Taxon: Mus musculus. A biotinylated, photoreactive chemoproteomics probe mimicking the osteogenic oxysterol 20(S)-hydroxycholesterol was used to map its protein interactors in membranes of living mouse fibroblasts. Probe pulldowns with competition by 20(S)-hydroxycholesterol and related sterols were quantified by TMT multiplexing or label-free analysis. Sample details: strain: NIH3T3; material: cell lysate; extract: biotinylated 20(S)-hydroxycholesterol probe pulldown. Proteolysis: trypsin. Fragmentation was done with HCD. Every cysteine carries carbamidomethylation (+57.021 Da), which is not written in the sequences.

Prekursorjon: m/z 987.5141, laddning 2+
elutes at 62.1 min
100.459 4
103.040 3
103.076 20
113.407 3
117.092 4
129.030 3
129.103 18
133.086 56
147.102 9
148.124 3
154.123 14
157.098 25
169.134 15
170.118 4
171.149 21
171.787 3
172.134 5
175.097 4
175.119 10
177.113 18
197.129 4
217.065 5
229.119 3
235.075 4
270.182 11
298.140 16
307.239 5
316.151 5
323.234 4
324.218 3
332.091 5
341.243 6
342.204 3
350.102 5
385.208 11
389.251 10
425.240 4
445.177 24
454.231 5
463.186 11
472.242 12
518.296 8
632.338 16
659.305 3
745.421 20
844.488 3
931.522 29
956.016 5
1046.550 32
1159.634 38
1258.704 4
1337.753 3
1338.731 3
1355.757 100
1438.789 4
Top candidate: [Carbamyl]-ILDSM[Oxidation]PVLDSVLNETLR
Certainty: probable, 90%
Competing matches: n/a
Chemical formula: C84H144N22O30S
Monoisotopic mass: 1973.0139 Da
Explained intensity: 66%
Bonds covered: 15 of 16
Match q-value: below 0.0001
From protein: Prostacyclin synthase (Ptgis, O35074)
Location: 335-351
Protein's organism: Mus musculus
Neutral mass: 1973.014 Da
Annotated peaks: {"1355.757": "y12", "1159.634": "y10", "1046.550": "y9", "931.522": "y8", "157.098": "b1", "745.421": "y6", "129.103": "a1", "298.140": "internal LDS-H2O", "632.338": "y5", "169.134": "internal PV-CO", "472.242": "b4", "463.186": "internal LDSM[Oxidation]", "270.182": "b2", "385.208": "b3", "389.251": "y3", "175.119": "y1", "518.296": "y4", "316.151": "internal LDS", "350.102": "internal DSM[Oxidation]", "454.231": "b4-H2O", "332.091": "internal DSM[Oxidation]-H2O", "217.065": "internal SM[Oxidation]-H2O", "425.240": "internal PVLD", "1438.789": "y13-CH4SO", "235.075": "internal SM[Oxidation]", "1258.704": "y11", "197.129": "internal PV", "844.488": "y7", "1338.731": "y12-NH3", "1337.753": "y12-H2O", "229.119": "internal LD"}